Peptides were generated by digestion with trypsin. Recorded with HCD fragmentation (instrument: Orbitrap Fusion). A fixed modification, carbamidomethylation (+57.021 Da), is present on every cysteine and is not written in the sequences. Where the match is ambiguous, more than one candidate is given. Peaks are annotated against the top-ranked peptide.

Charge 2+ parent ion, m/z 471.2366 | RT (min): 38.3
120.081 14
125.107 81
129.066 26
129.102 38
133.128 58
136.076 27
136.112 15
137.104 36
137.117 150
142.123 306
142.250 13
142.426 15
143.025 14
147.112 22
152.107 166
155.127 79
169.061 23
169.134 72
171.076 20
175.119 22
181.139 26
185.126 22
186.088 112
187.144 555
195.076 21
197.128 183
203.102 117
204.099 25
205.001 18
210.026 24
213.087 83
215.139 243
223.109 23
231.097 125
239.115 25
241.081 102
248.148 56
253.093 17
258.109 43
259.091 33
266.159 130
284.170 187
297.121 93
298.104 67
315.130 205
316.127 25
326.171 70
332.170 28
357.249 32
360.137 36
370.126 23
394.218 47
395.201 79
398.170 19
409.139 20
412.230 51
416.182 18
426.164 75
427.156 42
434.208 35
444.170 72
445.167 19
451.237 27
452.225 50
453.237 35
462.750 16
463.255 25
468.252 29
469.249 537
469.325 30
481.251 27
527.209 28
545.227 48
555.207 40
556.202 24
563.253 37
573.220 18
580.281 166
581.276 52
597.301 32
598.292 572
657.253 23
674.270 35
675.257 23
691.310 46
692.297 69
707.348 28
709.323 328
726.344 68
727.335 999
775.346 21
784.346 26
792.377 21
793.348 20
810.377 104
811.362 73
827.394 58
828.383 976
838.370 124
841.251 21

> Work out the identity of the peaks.
155.127 = y1 +K(+8.01); 284.170 = y2 +E; 412.230 = y3 +Q; 469.249 = y4 +G; 598.292 = y5 +E; 727.335 = y6 +E; 828.383 = y7 +T; 215.139 = b2 +LT; 137.117 = y1-H2O; 266.159 = y2-H2O; 394.218 = y3-H2O; 395.201 = y3-NH3; 451.237 = y4-H2O; 452.225 = y4-NH3; 580.281 = y5-H2O; 709.323 = y6-H2O; 810.377 = y7-H2O; 811.362 = y7-NH3; 197.128 = b2-H2O; 326.171 = b3-H2O; 187.144 = a2; 186.088 = int(GQ); 203.102 = int(TE-CO); 213.087 = int(TE-H2O); 231.097 = int(TE); 241.081 = int(EE-H2O); 258.109 = int(QE); 259.091 = int(EE); 297.121 = int(EGQ-H2O); 315.130 = int(EGQ); 444.170 = int(EEGQ)

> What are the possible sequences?
LTEEGQEK(+8.01) [very strong, 99%]

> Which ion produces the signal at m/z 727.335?
mz=727.335; ion=y6; description=the last 6 residues (EEGQEK), charge 1+

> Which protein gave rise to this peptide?
Nuclear speckle splicing regulatory protein 1 (NSRP1, Q9H0G5), residues 502 to 509.